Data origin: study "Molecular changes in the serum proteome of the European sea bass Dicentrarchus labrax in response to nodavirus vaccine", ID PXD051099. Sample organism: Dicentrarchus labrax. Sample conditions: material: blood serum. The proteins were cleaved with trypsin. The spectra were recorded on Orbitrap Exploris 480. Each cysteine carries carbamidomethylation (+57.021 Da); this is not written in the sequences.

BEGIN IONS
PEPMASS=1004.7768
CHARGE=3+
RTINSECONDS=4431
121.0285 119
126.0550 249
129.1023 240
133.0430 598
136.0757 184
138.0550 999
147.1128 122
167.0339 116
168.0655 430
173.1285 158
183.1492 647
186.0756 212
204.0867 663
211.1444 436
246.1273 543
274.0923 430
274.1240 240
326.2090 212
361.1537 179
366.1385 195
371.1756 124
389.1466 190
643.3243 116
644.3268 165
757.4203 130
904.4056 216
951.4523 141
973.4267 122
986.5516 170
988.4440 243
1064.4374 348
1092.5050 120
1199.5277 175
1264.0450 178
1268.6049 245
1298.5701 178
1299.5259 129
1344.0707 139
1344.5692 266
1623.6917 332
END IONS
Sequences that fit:
1. CLDADDAKVTFEEEPGKDVYDECPLP [90%]
Formula: C129H194N30O49S2; Error: +1.1 ppm; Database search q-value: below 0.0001; Precursor neutral mass: 3011.309 Da; Order not fixed by the main ion series: C1-L2, A4-V9, T10-E14, P15-D21, P24-P26
Fragment matches:
  133.0430 a1
  246.1273 a2
  211.1444 y2-H2O
  1623.6917 b14
  1344.5692 b23^2 13C
  988.4440 b9
  274.1240 b2
  326.2090 y3
  389.1466 b3
  136.0757 imm Y
  361.1537 a3
  1264.0450 b22^2
  1199.5277 b21^2
  1344.0707 b23^2
  371.1756 CPL internal